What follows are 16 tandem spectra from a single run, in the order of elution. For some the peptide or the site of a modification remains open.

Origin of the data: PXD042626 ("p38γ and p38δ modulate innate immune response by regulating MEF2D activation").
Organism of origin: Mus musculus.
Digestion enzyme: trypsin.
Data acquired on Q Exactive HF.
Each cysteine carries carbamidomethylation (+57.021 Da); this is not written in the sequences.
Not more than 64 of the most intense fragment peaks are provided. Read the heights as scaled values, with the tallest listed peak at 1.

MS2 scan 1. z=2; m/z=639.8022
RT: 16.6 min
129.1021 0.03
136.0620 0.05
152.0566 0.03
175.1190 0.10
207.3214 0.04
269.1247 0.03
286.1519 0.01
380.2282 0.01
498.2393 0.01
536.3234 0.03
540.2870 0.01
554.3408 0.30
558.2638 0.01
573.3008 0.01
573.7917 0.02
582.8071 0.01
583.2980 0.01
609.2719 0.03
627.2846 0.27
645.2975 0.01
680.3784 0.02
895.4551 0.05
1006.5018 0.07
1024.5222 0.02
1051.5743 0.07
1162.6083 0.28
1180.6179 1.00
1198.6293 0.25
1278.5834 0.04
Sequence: ERSGAGS[+79.9663]PPGKR (99%)
Theoretical neutral mass: 1277.5878 Da
Peak assignments:
- y1, 175.1190
- b2-NH3, 269.1247
- b2, 286.1519
- int(PPGK), 380.2282
- y5, 554.3408
- b6, 558.2638
- b7-H3PO4, 627.2846
- y7-H3PO4, 680.3784
- b11-H3PO4, 1006.5018
- y11-H3PO4, 1051.5743

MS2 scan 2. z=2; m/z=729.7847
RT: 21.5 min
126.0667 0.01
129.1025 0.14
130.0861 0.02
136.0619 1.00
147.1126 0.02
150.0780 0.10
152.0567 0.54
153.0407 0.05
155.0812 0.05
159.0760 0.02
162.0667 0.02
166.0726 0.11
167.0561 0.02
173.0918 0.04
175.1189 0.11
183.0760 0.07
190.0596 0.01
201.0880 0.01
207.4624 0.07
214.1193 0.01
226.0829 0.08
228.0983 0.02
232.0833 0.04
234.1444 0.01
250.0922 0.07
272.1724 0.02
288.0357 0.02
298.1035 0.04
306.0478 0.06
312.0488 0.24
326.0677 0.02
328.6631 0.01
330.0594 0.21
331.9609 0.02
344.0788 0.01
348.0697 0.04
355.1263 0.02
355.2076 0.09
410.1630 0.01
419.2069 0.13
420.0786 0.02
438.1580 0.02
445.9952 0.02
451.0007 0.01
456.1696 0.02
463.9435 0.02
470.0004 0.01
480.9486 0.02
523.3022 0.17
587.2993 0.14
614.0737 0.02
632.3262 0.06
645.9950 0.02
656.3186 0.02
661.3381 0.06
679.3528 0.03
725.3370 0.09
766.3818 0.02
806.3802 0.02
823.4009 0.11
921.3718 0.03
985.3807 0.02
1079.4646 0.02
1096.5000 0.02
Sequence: EADGTGSSS[+79.9663]PAPM[+15.9949]R (85%)
Theoretical neutral mass: 1457.5494 Da
Peak assignments:
- a2, 173.0918
- y1, 175.1189
- b2-H2O, 183.0760
- b2, 201.0880
- b3-H2O, 298.1035
- b4-H2O, 355.1263
- y3-CH4SO, 355.2076
- y3, 419.2069
- b5-H2O, 456.1696
- y5-CH4SO, 523.3022
- y5, 587.2993
- y6-H3PO4, 656.3186
- y9, 985.3807

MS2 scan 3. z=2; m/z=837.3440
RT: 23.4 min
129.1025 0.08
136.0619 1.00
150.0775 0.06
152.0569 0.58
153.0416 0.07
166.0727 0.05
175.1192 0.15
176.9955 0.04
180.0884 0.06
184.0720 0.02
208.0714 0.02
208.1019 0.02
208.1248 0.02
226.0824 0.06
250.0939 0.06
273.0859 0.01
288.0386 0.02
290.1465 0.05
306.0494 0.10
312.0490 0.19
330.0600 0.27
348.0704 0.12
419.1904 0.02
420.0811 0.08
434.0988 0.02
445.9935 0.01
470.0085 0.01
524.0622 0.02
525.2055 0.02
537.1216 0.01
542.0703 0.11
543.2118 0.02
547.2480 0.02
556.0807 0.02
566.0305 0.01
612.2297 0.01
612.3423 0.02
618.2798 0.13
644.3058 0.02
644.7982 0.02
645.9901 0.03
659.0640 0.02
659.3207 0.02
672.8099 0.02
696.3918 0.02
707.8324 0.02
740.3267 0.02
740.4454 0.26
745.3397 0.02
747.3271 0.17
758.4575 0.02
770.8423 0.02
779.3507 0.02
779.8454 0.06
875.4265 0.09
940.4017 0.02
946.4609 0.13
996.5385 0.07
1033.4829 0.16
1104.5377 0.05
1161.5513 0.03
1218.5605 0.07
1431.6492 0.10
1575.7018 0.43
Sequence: SGSGS[+79.9663]GGASAKEAQEDR (95%)
Theoretical neutral mass: 1672.6690 Da
Peak assignments:
- y1, 175.1192
- y2, 290.1465
- y3, 419.1904
- b8-H3PO4, 543.2118
- y4, 547.2480
- y5, 618.2798
- y13-H3PO4++, 644.3058
- y14-H3PO4++, 672.8099
- y6, 747.3271
- y7, 875.4265
- y8, 946.4609
- y9, 1033.4829
- y10, 1104.5377
- y11, 1161.5513
- y12, 1218.5605
- y15-H3PO4, 1431.6492

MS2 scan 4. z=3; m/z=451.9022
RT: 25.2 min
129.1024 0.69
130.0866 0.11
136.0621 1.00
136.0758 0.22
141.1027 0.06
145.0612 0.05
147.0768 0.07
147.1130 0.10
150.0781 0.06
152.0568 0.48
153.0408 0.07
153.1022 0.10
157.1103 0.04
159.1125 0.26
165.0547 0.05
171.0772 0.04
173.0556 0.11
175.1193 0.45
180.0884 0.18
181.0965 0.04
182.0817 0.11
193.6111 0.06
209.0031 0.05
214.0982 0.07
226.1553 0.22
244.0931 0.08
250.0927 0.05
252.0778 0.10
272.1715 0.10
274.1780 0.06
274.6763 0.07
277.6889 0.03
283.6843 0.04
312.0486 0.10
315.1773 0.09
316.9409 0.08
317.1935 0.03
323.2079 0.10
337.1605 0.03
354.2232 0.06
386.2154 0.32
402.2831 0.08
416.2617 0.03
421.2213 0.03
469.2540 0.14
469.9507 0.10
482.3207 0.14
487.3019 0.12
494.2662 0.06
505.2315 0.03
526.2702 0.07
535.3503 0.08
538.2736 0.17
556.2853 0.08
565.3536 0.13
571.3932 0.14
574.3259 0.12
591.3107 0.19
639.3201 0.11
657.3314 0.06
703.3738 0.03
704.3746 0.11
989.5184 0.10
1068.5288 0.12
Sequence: KKAGTITST[+79.9663]PNR (90%) / KKAGTITS[+79.9663]TPNR (5%)
The doubt is over which residue is modified.
Theoretical neutral mass: 1352.6813 Da
Peak assignments under the best match:
- b2++, 129.1024
- y1-H2O, 157.1103
- y1, 175.1193
- y3++, 193.6111
- y3, 386.2154
- y4-H3PO4, 469.2540
- y5-H3PO4, 556.2853
- y6-H3PO4, 657.3314

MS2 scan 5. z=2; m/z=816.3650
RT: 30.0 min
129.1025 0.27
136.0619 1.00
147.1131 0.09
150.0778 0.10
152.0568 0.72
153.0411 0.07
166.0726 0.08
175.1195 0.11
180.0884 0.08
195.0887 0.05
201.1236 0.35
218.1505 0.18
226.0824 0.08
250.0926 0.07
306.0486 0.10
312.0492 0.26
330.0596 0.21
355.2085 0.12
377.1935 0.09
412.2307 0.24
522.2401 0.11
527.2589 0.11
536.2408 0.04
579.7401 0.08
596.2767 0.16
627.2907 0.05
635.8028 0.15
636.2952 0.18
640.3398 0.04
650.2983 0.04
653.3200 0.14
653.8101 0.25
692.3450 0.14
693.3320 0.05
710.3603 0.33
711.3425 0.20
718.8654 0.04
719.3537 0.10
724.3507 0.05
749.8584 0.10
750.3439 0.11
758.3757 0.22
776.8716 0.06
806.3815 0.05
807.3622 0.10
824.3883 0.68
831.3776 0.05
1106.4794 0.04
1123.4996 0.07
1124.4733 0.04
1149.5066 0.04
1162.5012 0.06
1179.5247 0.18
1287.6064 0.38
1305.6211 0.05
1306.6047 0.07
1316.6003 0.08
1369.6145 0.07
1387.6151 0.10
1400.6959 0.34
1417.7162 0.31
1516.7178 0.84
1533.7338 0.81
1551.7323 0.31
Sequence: DIPGRESS[+79.9663]PSNGHAK (80%) / DIPGRES[+79.9663]SPSNGHAK (20%)
The doubt is over which residue is modified.
Peak assignments under the best match:
- y1-H2O, 129.1025
- y1, 147.1131
- a2, 201.1236
- y2, 218.1505
- y3, 355.2085
- y4, 412.2307
- int(PGRES), 527.2589
- y6-NH3, 596.2767
- y13-H3PO4++, 653.3200
- y7-H2O, 692.3450
- y7-NH3, 693.3320
- y7, 710.3603
- y14-NH3++, 750.3439
- p-H2O++, 807.3622
- b8-H3PO4, 824.3883
- y13-H3PO4, 1305.6211
- b13-H3PO4, 1316.6003

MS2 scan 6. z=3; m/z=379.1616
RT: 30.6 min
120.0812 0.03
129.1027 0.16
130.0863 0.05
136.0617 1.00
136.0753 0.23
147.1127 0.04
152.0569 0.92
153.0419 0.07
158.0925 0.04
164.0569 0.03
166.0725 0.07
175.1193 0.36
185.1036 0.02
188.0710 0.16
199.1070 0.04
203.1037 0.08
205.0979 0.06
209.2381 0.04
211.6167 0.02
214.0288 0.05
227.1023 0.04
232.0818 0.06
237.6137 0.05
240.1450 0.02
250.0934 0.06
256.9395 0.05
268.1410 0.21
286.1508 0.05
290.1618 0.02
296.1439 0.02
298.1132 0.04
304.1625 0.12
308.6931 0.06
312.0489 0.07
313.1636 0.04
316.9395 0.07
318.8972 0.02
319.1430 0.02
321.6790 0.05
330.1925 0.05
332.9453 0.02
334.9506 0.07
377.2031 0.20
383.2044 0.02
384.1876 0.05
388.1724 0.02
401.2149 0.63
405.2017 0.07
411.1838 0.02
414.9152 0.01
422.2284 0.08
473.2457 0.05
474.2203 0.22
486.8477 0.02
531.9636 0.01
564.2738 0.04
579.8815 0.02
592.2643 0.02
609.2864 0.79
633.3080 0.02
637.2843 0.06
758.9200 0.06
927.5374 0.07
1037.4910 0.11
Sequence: [-17.0265]-QRHS[+79.9663]YPER (99%)
Theoretical neutral mass: 1134.4608 Da
Peak assignments:
- imm. Y, 136.0753
- y1-NH3, 158.0925
- y1, 175.1193
- b3++, 203.1037
- b4-H3PO4++, 237.6137
- a2, 240.1450
- b2, 268.1410
- y2-H2O, 286.1508
- y2, 304.1625
- b5-H3PO4++, 319.1430
- a3, 377.2031
- y3-H2O, 383.2044
- y3-NH3, 384.1876
- b3-NH3, 388.1724
- y3, 401.2149
- b3, 405.2017
- b4-H3PO4, 474.2203
- y4, 564.2738
- b5-H3PO4, 637.2843

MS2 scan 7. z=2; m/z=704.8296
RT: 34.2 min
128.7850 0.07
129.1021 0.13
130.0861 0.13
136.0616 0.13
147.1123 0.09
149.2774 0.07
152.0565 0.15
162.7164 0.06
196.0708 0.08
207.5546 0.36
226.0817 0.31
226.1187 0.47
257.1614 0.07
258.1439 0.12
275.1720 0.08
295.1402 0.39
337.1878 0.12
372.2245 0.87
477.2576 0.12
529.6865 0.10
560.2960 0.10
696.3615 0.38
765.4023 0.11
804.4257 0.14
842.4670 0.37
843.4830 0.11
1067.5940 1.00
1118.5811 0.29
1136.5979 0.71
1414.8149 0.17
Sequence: SSS[+79.9663]PQDKNLPQK (40%) / S[+79.9663]SSPQDKNLPQK (35%) / SS[+79.9663]SPQDKNLPQK (25%)
The doubt is over which residue is modified.
Peak assignments under the best match:
- y1-H2O, 129.1021
- y1-NH3, 130.0861
- y1, 147.1123
- int(PQ), 226.1187
- y2-H2O, 257.1614
- y2-NH3, 258.1439
- y2, 275.1720
- y3, 372.2245
- y8-NH3++, 477.2576
- y7, 842.4670
- y9, 1067.5940
- y10-H3PO4, 1136.5979

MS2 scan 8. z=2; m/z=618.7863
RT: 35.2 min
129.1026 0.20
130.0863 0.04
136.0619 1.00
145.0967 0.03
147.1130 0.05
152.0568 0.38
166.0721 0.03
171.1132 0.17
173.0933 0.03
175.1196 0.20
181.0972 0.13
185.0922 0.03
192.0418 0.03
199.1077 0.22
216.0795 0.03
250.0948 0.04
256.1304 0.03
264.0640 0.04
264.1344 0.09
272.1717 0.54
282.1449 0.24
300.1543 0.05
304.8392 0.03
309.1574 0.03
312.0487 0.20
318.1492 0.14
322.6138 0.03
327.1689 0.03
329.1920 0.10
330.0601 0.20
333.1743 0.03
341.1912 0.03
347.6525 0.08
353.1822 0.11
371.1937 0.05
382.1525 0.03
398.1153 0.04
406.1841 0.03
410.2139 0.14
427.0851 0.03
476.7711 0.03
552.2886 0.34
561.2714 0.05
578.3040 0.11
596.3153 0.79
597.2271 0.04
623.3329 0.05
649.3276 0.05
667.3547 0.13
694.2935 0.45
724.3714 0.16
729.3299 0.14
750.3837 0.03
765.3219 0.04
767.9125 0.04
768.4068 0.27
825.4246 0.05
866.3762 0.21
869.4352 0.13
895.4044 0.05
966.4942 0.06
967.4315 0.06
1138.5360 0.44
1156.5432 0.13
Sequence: ATPTTAPGTS[+79.9663]PR (95%)
Theoretical neutral mass: 1235.5547 Da
Peak assignments:
- a2, 145.0967
- b2, 173.0933
- y1, 175.1196
- int(PGT), 256.1304
- y2, 272.1717
- int(TPT-H2O), 282.1449
- int(TPT), 300.1543
- int(TAPG), 327.1689
- y3-H3PO4, 341.1912
- y6++, 347.6525
- b4-H2O, 353.1822
- b4, 371.1937
- y6-H3PO4, 596.3153
- y7-H3PO4, 667.3547
- y6, 694.2935
- y7, 765.3219
- y8-H3PO4, 768.4068
- y8, 866.3762
- y9-H3PO4, 869.4352
- y10-H3PO4, 966.4942
- y9, 967.4315

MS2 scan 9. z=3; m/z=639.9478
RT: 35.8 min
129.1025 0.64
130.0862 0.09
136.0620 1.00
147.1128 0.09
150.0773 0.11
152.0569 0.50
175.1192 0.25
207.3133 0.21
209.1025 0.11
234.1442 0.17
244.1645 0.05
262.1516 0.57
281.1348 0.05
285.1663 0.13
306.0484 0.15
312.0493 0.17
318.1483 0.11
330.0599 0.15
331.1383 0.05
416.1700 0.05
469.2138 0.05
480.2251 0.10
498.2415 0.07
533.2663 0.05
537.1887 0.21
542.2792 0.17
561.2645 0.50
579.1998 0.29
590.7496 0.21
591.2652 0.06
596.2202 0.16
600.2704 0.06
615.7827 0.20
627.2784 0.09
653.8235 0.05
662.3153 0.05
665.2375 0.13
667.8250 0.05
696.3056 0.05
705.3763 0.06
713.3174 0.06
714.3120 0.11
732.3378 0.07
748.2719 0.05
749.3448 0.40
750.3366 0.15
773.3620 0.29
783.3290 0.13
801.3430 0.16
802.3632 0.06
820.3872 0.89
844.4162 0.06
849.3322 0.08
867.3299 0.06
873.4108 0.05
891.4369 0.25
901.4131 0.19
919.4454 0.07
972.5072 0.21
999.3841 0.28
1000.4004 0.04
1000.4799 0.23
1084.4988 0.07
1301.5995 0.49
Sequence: RQS[+79.9663]SGSTTNVASTPSDSR (65%) / RQSS[+79.9663]GSTTNVASTPSDSR (30%)
The doubt is over which residue is modified.
Peak assignments under the best match:
- y1, 175.1192
- y2, 262.1516
- y5++, 281.1348
- b2, 285.1663
- b5-H3PO4, 498.2415
- y5, 561.2645
- b5-NH3, 579.1998
- b5, 596.2202
- y6, 662.3153
- b6-H2O, 665.2375
- y7, 749.3448
- y8-H2O, 802.3632
- y8, 820.3872
- b8-H2O, 867.3299
- b9-H3PO4, 901.4131
- y9, 919.4454
- b9, 999.3841
- b10-H3PO4, 1000.4799

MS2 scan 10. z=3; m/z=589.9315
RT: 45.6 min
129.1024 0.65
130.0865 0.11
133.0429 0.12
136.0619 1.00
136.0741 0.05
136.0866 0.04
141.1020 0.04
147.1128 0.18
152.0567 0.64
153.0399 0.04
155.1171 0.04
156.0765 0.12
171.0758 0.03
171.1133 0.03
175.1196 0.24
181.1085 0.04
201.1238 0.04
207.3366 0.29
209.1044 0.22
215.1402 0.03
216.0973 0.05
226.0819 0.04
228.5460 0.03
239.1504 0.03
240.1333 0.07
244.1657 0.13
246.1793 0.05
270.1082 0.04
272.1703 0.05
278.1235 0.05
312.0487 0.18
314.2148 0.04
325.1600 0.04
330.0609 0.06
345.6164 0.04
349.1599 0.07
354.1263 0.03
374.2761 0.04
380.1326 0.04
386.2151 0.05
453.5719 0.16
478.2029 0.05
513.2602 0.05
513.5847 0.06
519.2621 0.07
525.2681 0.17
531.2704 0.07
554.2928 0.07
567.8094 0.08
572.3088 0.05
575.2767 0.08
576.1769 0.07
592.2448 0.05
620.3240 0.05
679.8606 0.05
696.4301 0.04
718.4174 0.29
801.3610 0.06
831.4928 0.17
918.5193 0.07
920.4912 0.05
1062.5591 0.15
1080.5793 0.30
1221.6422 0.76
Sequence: AHS[+79.9663]AENCSLESQKVK (99%)
Theoretical neutral mass: 1766.7659 Da
Peak assignments:
- y1-H2O, 129.1024
- y1-NH3, 130.0865
- imm. C(cam), 133.0429
- y1, 147.1128
- a2, 181.1085
- b2, 209.1044
- y2, 246.1793
- b3-H3PO4, 278.1235
- b6++, 345.6164
- b4-H3PO4, 349.1599
- y3, 374.2761
- b5-H3PO4, 478.2029
- y9-NH3++, 531.2704
- b5, 576.1769
- b6-H3PO4, 592.2448
- y6, 718.4174
- y7, 831.4928
- y8, 918.5193

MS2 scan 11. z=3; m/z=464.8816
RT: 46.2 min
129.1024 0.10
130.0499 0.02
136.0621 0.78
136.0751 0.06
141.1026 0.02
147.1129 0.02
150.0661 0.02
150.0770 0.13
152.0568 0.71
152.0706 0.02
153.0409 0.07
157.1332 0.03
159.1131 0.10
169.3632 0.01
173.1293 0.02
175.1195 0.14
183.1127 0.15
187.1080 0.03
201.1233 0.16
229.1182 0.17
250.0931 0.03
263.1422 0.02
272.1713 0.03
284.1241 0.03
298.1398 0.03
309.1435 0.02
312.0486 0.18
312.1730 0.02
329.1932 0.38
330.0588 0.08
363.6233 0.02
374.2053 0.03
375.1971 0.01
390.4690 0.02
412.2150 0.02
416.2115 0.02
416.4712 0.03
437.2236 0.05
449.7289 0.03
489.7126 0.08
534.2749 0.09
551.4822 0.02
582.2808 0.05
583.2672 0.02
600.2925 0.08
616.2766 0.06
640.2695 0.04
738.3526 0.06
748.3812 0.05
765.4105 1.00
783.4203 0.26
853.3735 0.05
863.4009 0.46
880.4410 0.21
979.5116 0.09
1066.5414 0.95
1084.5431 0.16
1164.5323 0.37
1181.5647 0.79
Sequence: LDSVDGPGRS[+79.9663]PGR (95%)
Theoretical neutral mass: 1391.6195 Da
Peak assignments:
- int(SV-CO), 159.1131
- y1, 175.1195
- int(SV), 187.1080
- a2, 201.1233
- b2, 229.1182
- b3-H2O, 298.1398
- y3, 329.1932
- y9++, 489.7126
- y12++, 640.2695
- y8-H3PO4, 765.4105
- y8, 863.4009
- y9-H3PO4, 880.4410
- y10-H3PO4, 979.5116
- y11-H3PO4, 1066.5414
- y11, 1164.5323
- y12-H3PO4, 1181.5647

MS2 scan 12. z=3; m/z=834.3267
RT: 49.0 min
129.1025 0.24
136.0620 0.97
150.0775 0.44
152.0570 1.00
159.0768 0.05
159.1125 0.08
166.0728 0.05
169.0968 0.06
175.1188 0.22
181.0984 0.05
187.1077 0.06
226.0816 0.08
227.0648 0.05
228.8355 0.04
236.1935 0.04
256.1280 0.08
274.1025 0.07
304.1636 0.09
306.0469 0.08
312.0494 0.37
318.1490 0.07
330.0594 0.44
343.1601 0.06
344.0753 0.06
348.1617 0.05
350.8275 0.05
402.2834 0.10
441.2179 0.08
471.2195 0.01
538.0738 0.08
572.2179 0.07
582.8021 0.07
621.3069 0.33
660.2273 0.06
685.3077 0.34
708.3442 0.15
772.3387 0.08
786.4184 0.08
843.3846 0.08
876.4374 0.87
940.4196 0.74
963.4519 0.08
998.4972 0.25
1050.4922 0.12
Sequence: VSTGDTSPCGTEDSS[+79.9663]PASPM[+15.9949]HER (40%) / VSTGDTS[+79.9663]PCGTEDSSPASPM[+15.9949]HER (20%) / VSTGDTSPCGTEDS[+79.9663]SPASPM[+15.9949]HER (10%)
The doubt is over which residue is modified.
Peak assignments under the best match:
- a2, 159.1125
- b2-H2O, 169.0968
- y1, 175.1188
- b2, 187.1077
- int(PAS), 256.1280
- int(TGD), 274.1025
- y2, 304.1636
- y5++, 343.1601
- y3, 441.2179
- y5-CH4SO, 621.3069
- int(PCGTED), 660.2273
- y5, 685.3077
- y6-CH4SO, 708.3442
- y6, 772.3387
- y7, 843.3846
- y8-CH4SO, 876.4374
- y8, 940.4196

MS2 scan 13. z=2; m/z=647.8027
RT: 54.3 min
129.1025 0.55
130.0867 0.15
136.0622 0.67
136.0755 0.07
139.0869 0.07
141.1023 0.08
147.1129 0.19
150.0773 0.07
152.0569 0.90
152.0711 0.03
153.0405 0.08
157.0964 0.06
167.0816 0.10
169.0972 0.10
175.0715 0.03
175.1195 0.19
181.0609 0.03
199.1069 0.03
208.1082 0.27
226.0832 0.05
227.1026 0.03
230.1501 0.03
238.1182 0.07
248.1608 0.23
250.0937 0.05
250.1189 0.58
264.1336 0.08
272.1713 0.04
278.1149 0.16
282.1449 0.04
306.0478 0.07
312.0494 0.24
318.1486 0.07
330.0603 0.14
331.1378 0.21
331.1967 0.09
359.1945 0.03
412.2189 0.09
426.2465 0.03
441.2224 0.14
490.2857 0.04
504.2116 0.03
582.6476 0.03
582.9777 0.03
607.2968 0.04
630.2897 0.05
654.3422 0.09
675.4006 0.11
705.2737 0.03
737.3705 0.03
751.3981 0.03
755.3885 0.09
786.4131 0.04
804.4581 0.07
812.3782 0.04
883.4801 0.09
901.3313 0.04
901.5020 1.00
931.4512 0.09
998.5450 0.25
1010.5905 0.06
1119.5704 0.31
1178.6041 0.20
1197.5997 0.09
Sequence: [+42.0106]-SS[+79.9663]PPEGKLETK (75%) / [+42.0106]-S[+79.9663]SPPEGKLETK (25%)
The doubt is over which residue is modified.
Peak assignments under the best match:
- y1-H2O, 129.1025
- y1-NH3, 130.0867
- y1, 147.1129
- y2-H2O, 230.1501
- y2, 248.1608
- y3-H2O, 359.1945
- int(PEGK), 412.2189
- y4, 490.2857
- int(PEGKLE), 654.3422
- y6, 675.4006
- y7, 804.4581
- y8-H2O, 883.4801
- y8, 901.5020
- y9, 998.5450

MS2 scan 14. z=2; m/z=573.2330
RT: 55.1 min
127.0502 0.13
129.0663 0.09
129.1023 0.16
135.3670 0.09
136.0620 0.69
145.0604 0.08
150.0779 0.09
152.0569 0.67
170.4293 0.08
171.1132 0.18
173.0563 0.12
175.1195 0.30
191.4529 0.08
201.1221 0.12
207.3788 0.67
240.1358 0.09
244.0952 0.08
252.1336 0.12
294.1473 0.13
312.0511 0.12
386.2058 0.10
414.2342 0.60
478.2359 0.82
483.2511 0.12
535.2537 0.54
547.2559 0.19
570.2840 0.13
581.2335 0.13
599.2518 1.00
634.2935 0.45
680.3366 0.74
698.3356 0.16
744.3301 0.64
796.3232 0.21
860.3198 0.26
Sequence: GDLGASS[+79.9663]PSM[+15.9949]K (95%)
Theoretical neutral mass: 1144.4472 Da
Peak assignments:
- y1-H2O, 129.1023
- a2, 145.0604
- b2, 173.0563
- y2, 294.1473
- y4-CH4SO, 414.2342
- y4, 478.2359
- y5-H3PO4, 547.2559
- y5-CH4SO, 581.2335
- y6-H3PO4, 634.2935
- y8-CH4SO, 796.3232
- y8, 860.3198

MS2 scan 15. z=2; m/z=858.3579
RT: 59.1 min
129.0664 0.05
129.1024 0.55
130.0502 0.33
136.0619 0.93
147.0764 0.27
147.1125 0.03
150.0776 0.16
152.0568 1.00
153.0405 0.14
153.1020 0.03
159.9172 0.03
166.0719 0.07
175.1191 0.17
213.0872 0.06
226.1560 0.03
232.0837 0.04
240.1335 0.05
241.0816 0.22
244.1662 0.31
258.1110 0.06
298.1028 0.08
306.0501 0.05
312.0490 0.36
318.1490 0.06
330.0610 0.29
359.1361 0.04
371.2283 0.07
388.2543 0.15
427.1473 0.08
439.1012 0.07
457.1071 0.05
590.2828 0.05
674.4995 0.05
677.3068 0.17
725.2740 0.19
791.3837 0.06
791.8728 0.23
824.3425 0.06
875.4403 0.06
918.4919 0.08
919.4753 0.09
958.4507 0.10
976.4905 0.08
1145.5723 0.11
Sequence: [+42.0106]-S[+79.9663]EGESQTVVSSGSDPK (95%)
Theoretical neutral mass: 1714.6935 Da
Peak assignments:
- y1-H2O, 129.1024
- y1, 147.1125
- y2-H2O, 226.1560
- b2-H3PO4, 241.0816
- y2, 244.1662
- b3-H3PO4, 298.1028
- b4-H3PO4, 427.1473
- y6, 590.2828
- y7, 677.3068
- y9, 875.4403
- y10, 976.4905

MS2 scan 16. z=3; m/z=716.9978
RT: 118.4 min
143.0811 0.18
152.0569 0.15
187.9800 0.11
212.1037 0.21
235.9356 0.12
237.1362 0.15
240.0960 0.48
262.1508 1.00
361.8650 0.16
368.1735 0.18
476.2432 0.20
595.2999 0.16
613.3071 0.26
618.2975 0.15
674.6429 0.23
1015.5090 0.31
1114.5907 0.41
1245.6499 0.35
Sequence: STST[+79.9663]PNVHMVSTTLHVDSR (35%) / S[+79.9663]TSTPNVHMVSTTLHVDSR (25%) / STS[+79.9663]TPNVHMVSTTLHVDSR (15%) / ST[+79.9663]STPNVHMVSTTLHVDSR (10%)
The doubt is over which residue is modified.
Peak assignments under the best match:
- int(PN), 212.1037
- int(VH), 237.1362
- y2, 262.1508
- int(VHM), 368.1735
- y4, 476.2432
- y5-H2O, 595.2999
- y5, 613.3071
- y9, 1015.5090
- y10, 1114.5907
- y11, 1245.6499